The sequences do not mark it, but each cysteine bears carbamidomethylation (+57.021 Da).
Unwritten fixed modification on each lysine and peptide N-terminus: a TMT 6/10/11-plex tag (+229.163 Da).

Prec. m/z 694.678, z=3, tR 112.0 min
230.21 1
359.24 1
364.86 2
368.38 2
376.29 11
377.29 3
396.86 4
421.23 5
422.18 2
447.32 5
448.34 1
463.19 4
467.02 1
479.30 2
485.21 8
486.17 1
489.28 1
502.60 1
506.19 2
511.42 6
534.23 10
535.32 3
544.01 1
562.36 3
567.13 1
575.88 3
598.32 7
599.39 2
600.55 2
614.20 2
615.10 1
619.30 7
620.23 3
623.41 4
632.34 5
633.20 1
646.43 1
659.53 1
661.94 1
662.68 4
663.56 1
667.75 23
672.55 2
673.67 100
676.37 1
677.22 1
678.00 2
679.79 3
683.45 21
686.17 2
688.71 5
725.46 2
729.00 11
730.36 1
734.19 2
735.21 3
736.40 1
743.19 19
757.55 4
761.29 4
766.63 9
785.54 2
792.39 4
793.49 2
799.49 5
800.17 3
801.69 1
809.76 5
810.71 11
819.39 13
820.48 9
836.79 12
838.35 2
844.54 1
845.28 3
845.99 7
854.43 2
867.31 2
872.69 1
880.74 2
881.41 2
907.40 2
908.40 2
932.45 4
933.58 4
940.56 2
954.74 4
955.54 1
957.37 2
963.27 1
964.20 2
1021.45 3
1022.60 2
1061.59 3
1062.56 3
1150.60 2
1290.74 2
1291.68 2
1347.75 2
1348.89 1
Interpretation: EFLAELENDGHIYM(+15.99)R
ID confidence: secure
Next best: none
Molecular formula: C89[13C]4H141N22[15N]O29S | Monoisotopic mass: 2081.0091 Da | Matched intensity: 25% | Backbone bonds with an ion: 9 of 14 | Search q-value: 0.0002 | Observed mass: 2081.012 Da | Residues whose order the peaks leave open: E1-F2, A4-E5, N8-D9, Y13-R15
Annotation:
743.19,b_11++
819.39,b_5
820.48,b_5 isotope
485.21,y_3
619.30,b_3
598.32,y_4
511.42,y_8++
799.49,b_12++
632.34,y_10++
932.45,b_6
792.39,y_6
1021.45,y_8
575.88,y_9++
1061.59,b_7
735.21,y_5
620.23,b_3 isotope
1347.75,b_10
506.19,b_2
1290.74,b_9
1022.60,y_8 isotope
1291.68,b_9 isotope
793.49,y_6 isotope
599.39,y_4 isotope
736.40,y_5 isotope
486.17,y_3 isotope
1348.89,b_10 isotope

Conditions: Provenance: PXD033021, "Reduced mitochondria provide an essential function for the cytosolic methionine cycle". The material is from Paratrimastix pyriformis. Conditions of this sample: material: cells; tmt channels: differential centrifugation subcellular fractions (LOPIT). Cleaved with trypsin. MS instrument: Orbitrap Fusion | fragmentation: CID. Fragments were measured at unit resolution, so match them within 0.5 m/z.